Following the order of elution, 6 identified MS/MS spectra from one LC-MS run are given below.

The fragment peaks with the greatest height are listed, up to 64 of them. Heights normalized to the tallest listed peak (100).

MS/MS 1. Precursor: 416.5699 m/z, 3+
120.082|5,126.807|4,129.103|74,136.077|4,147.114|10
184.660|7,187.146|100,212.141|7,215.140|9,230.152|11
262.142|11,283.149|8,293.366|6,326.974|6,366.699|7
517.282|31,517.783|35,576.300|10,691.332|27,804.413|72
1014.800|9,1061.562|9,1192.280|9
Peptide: TLTKIDNSLDK
Match probability: 0.99
Monoisotopic mass: 1246.6769 Da
Source protein: Activin receptor type-1 (ACVR1, Q04771)
Position in protein: 494-504
Species: Homo sapiens
Order not shown by the fragments: T1-L2, T3-K4, N7-L9
What each peak is: a2+ 187.146, y1-H2O+ 129.103, y7+ 804.413, y9++ isotope 517.783, y9++ 517.282, y6+ 691.332, y2+ 262.142, internal TK 230.152, y5+ 576.300, y1+ 147.114, b2+ 215.140, internal TK-H2O 212.141

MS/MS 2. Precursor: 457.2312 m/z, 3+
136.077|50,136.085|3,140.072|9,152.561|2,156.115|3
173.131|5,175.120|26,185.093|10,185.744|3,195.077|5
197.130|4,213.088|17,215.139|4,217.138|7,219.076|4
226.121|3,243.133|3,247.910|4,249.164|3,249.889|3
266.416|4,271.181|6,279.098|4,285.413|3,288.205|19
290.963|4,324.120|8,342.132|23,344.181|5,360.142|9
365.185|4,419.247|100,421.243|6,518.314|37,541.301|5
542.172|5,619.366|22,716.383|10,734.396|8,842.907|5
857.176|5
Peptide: ETELYN[Deamidated]TVMLR
Match probability: 0.99
Monoisotopic mass: 1368.6595 Da
Source protein: Activin receptor type-1 (ACVR1, Q04771)
Position in protein: 248-258
Species: Homo sapiens
Order not shown by the fragments: E1-E3, L4-Y5
What each peak is: y3+ 419.247, Y immonium 136.077, y4+ 518.314, y1+ 175.120, b3-H2O+ 342.132, y5+ 619.366, y2+ 288.205, b2-H2O+ 213.088, y6-H2O+ 716.383, b3+ 360.142, y6+ 734.396, y2-NH3+ 271.181, internal TEL 344.181, internal EL-CO 215.139, internal YN[Deamidated] 279.098, internal EL 243.133

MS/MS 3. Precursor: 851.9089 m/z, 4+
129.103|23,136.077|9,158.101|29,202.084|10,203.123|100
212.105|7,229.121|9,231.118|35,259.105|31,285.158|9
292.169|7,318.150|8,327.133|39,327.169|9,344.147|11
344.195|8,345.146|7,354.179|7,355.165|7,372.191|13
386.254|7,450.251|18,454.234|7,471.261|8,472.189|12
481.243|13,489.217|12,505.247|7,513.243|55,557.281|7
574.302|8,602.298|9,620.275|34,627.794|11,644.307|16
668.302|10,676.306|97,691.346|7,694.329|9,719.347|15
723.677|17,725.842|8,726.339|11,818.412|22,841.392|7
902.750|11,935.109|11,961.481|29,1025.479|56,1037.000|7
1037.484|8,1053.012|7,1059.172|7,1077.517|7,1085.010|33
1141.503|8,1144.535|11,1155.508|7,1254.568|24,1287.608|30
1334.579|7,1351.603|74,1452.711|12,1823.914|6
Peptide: MVSNGIVEDYKPPFYDVVPNDPSFEDM[Oxidation]RK
Match probability: 0.90
Monoisotopic mass: 3403.5741 Da
Source protein: Activin receptor type-1 (ACVR1, Q04771)
Position in protein: 418-446
Species: Homo sapiens
Order not shown by the fragments: M1-V2, N4-G5, V7-K11, P12-V17, P19-D21, P22-S23, E25-D26, M27-K29
What each peak is: a2+ 203.123, y11++ 676.306, y11+ 1351.603, y8+ 1025.479, y8++ 513.243, internal PND 327.133, b2+ 231.118, internal PPFYD 620.275, y18++ 1085.010, internal SNG 259.105, y11-CH4SO+ 1287.608, y8-CH4SO+ 961.481, y1-H2O+ 129.103, y3+ 450.251, y18+++ 723.677, y11-CH4SO++ 644.307, internal PPFYDV 719.347, internal SNGI 372.191, y8-CH4SO++ 481.243, b5-NH3+ 472.189, b5+ 489.217, y12++ isotope 726.339, y23+++ 935.109, internal VED 344.147, internal SN 202.084, b6+ 602.298, Y immonium 136.077, internal NGI 285.158, internal VE 229.121, y5+ 694.329, b3+ 318.150, y12++ 725.842, a6+ 574.302, internal PN 212.105, y6+ 841.392, y3-CH4SO+ 386.254, y11-NH3+ 1334.579, internal PPFY 505.247, y18-CH4SO++ 1053.012, internal YK 292.169

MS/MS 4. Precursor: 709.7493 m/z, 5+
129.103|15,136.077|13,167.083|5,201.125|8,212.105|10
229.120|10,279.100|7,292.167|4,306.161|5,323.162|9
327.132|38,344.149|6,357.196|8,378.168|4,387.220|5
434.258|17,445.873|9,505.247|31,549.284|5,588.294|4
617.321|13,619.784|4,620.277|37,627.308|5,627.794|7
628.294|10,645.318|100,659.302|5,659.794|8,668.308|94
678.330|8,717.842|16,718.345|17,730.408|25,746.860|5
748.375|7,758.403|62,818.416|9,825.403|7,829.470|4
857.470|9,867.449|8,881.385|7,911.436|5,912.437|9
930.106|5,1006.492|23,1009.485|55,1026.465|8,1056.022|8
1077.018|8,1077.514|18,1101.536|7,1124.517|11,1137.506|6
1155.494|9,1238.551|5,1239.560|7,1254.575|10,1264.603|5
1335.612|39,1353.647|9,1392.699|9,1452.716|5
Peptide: RMVSNGIVEDYKPPFYDVVPNDPSFEDMRK
Match probability: 0.99
Monoisotopic mass: 3543.6803 Da
Source protein: Activin receptor type-1 (ACVR1, Q04771)
Position in protein: 417-446
Species: Homo sapiens
Order not shown by the fragments: R1-V3, S4-N5, E9-D10, P13-F15, Y16-D17, M28-K30
What each peak is: b6+ 645.318, y11++ 668.308, b7+ 758.403, y8+ 1009.485, y11+ 1335.612, internal PND 327.132, internal PPFYD 620.277, y8++ 505.247, a7+ 730.408, b17++ 1006.492, y18++ isotope 1077.514, y3+ 434.258, y18+++ 718.345, y12++ 717.842, y1-H2O+ 129.103, Y immonium 136.077, a6+ 617.321, y9+ 1124.517, b6-NH3+ 628.294, b4-NH3++ 229.120, internal PN 212.105, y7+ 912.437, b12+ 1392.699, b8+ 857.470, b6++ 323.162, y11+++ 445.873, y11-NH3++ 659.794, b18++ 1056.022, y18++ 1077.018, b15++ 867.449, y5+ 678.330, y10+ isotope 1239.560, internal DY 279.100, y6+ 825.403, b10+ 1101.536, internal VED 344.149, y10+ 1238.551, y4+ 549.284, b3+ 387.220, b11+ 1264.603, b6-H2O+ 627.308, y11-H2O++ 659.302, b5+ 588.294, internal YDV 378.168, internal YK 292.167, y10++ 619.784

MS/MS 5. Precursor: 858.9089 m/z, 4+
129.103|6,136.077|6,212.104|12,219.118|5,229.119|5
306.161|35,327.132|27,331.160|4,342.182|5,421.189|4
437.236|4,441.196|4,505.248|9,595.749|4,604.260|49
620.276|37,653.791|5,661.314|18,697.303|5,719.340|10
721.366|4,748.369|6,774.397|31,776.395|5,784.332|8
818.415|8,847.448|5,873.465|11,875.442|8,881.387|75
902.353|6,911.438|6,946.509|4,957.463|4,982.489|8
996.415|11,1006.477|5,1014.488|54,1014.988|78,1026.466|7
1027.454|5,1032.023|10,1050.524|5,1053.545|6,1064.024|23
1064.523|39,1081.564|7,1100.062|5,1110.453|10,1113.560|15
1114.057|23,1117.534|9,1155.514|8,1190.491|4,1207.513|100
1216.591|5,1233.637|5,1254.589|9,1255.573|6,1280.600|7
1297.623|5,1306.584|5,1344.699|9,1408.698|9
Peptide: RM[Oxidation]VSNGIVEDYKPPFYDVVPNDPSFEDMR
Match probability: 0.99
Monoisotopic mass: 3431.5802 Da
Source protein: Activin receptor type-1 (ACVR1, Q04771)
Position in protein: 417-445
Species: Homo sapiens
Order not shown by the fragments: R1-G6, E9-D10, P13-F15, Y16-D17, F25-E26, M28-R29
What each peak is: y10+ 1207.513, b17++ isotope 1014.988, y7+ 881.387, b17++ 1014.488, y10++ 604.260, b18++ isotope 1064.523, internal PPFYD 620.276, y2+ 306.161, b7+ 774.397, internal PND 327.132, b18++ 1064.024, b19++ isotope 1114.057, b6+ 661.314, b19++ 1113.560, internal PN 212.104, y8+ 996.415, b8+ 873.465, internal PPFYDV 719.340, y9+ 1110.453, b12-CH4SO+ 1344.699, b10+ 1117.534, b12+ 1408.698, internal PPFY 505.248, b15++ 875.442, y6+ 784.332, b11+ 1280.600, Y immonium 136.077, b10-CH4SO+ 1053.545, y11+ 1306.584, y5+ 697.303, y11++ 653.791, internal VE 229.119, internal PPF 342.182, y10-NH3++ 595.749, y3+ 421.189, y7++ 441.196, b8++ 437.236, y10-NH3+ 1190.491, b6++ 331.160

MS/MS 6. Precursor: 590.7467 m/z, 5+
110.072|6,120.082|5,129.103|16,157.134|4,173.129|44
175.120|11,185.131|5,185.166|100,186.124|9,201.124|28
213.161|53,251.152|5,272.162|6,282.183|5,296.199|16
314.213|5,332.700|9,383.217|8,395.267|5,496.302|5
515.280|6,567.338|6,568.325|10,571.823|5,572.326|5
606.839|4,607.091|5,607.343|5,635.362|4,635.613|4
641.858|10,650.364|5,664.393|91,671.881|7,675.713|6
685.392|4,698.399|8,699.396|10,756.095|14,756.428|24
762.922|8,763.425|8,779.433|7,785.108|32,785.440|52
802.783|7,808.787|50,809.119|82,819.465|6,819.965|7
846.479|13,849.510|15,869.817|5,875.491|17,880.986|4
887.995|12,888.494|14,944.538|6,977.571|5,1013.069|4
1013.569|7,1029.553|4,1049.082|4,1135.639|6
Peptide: IVLSIASGLAHLHIEIFGTQGKPAIAHR
Match probability: 0.99
Monoisotopic mass: 2948.6712 Da
Source protein: Activin receptor type-1 (ACVR1, Q04771)
Position in protein: 308-335
Species: Homo sapiens
Order not shown by the fragments: I1-V2, G8-L9, G18-T19, G21-K22, A26-H27
What each peak is: a2+ 185.166, y6+ 664.393, y23+++ isotope 809.119, b2+ 213.161, y22+++ isotope 785.440, y23+++ 808.787, internal LS-CO 173.129, y22+++ 785.108, internal LS 201.124, y21+++ isotope 756.428, y25+++ 875.491, y8+ 849.510, y16++ isotope 888.494, y21+++ 756.095, y24+++ 846.479, y16++ 887.995, y1+ 175.120, y12++ 641.858, y11++ 568.325, y19+++ 699.396, y6++ 332.700, internal GK 186.124, y14++ isotope 763.425, y13++ 698.399, y3+ 383.217, y14++ 762.922, y15++ isotope 819.965, y18++ isotope 1013.569, internal SIA 272.162, y15++ 819.465, y17++ 944.538, y18+++ 675.713, H immonium 110.072, y11+ 1135.639, y5+ 567.338, internal HL 251.152, internal IA 185.131, b4-H2O+ 395.267, y4+ 496.302, F immonium 120.082, y9+ 977.571, internal PAI 282.183, y18++ 1013.069, internal IA-CO 157.134

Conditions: The sample derives from Homo sapiens. Proteins were cut into peptides with trypsin. Fragmentation: HCD.